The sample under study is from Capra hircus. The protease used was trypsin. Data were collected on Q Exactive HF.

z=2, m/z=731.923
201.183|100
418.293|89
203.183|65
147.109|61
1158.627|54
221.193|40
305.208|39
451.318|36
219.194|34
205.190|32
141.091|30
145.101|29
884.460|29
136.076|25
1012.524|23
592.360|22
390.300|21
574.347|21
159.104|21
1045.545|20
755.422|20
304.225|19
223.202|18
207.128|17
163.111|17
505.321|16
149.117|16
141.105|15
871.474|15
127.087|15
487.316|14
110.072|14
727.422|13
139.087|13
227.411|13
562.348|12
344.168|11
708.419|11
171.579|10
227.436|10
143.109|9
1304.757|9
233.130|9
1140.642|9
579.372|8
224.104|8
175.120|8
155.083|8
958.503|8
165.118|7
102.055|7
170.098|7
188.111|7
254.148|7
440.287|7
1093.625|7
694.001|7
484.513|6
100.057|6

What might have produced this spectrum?
[iTRAQ8plex]-LSSYEQK[iTRAQ8plex], high, 99%

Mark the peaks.
imm. E at 102.055 | imm. Y at 136.076 | tag ion at 305.208 | a1 at 390.300 | b1 at 418.293 | y1 at 451.318 | b2-H2O at 487.316 | b2 at 505.321 | y2-NH3 at 562.348 | b3-H2O at 574.347 | y2 at 579.372 | b3 at 592.360 | y3 at 708.419 | a4 at 727.422 | b4 at 755.422 | y4 at 871.474 | b5 at 884.460 | y5 at 958.503 | b6 at 1012.524 | y6 at 1045.545

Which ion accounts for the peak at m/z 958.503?
Peak m/z 958.503 -> y5: the last 5 residues (SYEQK), charge 1+.

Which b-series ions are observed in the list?
b1, b2, b3, b4, b5 and b6.

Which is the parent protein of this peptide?
Transport and Golgi organization protein 1 homolog (MIA3, A0A452FCS0), residues 1231 to 1237 (other genes whose proteins hold it: 3).

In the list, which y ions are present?
y1, y2, y3, y4, y5 and y6.